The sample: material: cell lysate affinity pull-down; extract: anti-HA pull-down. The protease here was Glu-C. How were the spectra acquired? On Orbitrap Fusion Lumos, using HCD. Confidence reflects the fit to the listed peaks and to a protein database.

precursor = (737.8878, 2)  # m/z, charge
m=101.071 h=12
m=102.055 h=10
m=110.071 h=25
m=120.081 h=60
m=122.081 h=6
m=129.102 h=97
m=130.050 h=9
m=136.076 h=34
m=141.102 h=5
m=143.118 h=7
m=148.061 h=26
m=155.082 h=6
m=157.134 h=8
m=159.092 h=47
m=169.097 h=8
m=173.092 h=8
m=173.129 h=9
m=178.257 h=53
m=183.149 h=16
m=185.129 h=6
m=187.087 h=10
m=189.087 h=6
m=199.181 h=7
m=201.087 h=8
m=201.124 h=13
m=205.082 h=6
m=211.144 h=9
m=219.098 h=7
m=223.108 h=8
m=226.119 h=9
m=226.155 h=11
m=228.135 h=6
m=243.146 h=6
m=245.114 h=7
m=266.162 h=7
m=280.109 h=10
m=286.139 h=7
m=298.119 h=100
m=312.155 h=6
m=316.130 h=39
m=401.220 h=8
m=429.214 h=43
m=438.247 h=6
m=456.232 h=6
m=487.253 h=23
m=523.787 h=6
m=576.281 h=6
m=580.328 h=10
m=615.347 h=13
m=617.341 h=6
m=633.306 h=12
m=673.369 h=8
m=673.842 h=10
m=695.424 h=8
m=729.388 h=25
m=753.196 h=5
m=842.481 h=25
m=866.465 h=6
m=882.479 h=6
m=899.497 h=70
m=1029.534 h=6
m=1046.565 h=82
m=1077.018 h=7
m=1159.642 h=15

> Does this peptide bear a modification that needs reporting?
Yes. Mods: acetylation on the N-terminus.

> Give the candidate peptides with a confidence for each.
1) (ac)-SWLFGINKGPKGE - almost certain

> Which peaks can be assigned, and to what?
102.06 is a(1); 120.08 is imm. F; 130.05 is b(1); 148.06 is y(1); 155.08 is internal-GP; 159.09 is imm. W; 205.08 is y(2); 226.16 is internal-PK; 228.14 is internal-IN; 243.15 is internal-NK; 298.12 is b(2)-18; 316.13 is b(2); 401.22 is a(3); 429.21 is b(3); 487.25 is y(5); 523.79 is y(10)^2; 576.28 is b(4); 580.33 is y(11)^2; 615.35 is y(6); 633.31 is b(5); 673.37 is y(12)^2; 729.39 is y(7); 842.48 is y(8); 899.50 is y(9); 1029.53 is y(10)-17; 1046.57 is y(10); 1159.64 is y(11)

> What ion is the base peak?
Identity of m/z 298.119: b(2)-18 - the first 2 residues (SW), charge 1+ after loss of water.

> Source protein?
ATPase family AAA domain-containing protein 3A (ATAD3A, Q9NVI7), residues 2 to 14.